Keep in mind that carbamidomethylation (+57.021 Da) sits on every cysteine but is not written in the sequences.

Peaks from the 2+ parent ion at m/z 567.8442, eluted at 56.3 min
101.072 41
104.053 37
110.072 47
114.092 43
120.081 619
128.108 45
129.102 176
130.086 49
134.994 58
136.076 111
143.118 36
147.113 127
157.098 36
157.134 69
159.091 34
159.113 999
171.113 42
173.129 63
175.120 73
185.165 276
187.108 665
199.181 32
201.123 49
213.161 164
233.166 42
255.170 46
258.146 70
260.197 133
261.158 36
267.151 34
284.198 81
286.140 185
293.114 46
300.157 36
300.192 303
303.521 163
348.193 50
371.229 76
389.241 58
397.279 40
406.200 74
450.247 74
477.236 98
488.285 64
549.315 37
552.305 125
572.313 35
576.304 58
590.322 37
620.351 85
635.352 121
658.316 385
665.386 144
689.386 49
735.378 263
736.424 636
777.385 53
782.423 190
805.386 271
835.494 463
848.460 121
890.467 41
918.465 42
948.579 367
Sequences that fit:
1. SVIVALYELK, probability 0.99
Elemental formula: C54H91N11O15
Calculated mass: 1133.6696 Da
Intensity explained: 59%
Cleavages seen: 8 of 9
Observed mass: 1133.674 Da
Order not shown by the fragments: S1-V2
Fragment assignments: 129.102 = y1-H2O; 130.086 = y1-NH3; 136.076 = imm Y; 143.118 = int. VA-CO; 147.113 = y1; 159.113 = a2; 171.113 = int. VA; 185.165 = int. VI-CO; 187.108 = b2; 213.161 = int. VI; 260.197 = y2; 284.198 = int. IVA; 293.114 = int. YE; 300.192 = b3; 348.193 = int. ALY; 371.229 = y3-H2O; 389.241 = y3; 397.279 = int. IVAL; 406.200 = int. LYE; 477.236 = int. ALYE; 552.305 = y4; 665.386 = y5; 736.424 = y6; 835.494 = y7; 948.579 = y8

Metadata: Source species: Cohnella sp. Recorded for this sample: strain: 56 VKM B-36720; genome: JAZDQE000000000; material: culture supernatant (secretome); extract: in-gel tryptic digest. Protease: trypsin. Spectra from Q Exactive HF, fragmentation method HCD.